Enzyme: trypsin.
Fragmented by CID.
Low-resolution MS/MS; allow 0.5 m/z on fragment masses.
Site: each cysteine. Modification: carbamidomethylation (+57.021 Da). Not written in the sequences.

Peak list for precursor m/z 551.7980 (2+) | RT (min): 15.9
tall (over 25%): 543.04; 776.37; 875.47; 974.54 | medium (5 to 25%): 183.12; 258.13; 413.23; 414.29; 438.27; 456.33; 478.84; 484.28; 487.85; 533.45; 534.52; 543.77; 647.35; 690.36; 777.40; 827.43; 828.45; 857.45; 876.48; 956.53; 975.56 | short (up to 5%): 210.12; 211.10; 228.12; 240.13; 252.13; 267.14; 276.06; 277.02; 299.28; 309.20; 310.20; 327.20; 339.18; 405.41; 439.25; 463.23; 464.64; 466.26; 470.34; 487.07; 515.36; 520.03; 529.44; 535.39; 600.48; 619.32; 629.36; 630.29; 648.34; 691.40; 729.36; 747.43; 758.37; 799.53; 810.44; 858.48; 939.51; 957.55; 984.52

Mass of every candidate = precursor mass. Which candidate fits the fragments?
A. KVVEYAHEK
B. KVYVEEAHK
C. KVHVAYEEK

A
Match counts for b and y ions: 19 for A, 10 for B and 13 for C.

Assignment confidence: 99%
Assigned peaks: 875.47 y7; 543.04 prec-H2O++; 974.54 y8; 776.37 y6; 647.35 y5; 876.48 y7 isotope; 827.43 b7; 956.53 b8; 478.84 b8++ or y8-H2O++; 487.85 y8++; 975.56 y8 isotope; 543.77 prec-NH3++; 484.28 y4; 857.45 y7-H2O; 413.23 y3; 456.33 b4; 777.40 y6 isotope; 258.13 y2-H2O; 690.36 b6; 828.45 b7 isotope; 276.06 y2; 758.37 y6-H2O; 648.34 y5 isotope; 327.20 b3; 228.12 b2; 619.32 b5; 211.10 b2-NH3; 309.20 b3-H2O; 691.40 b6 isotope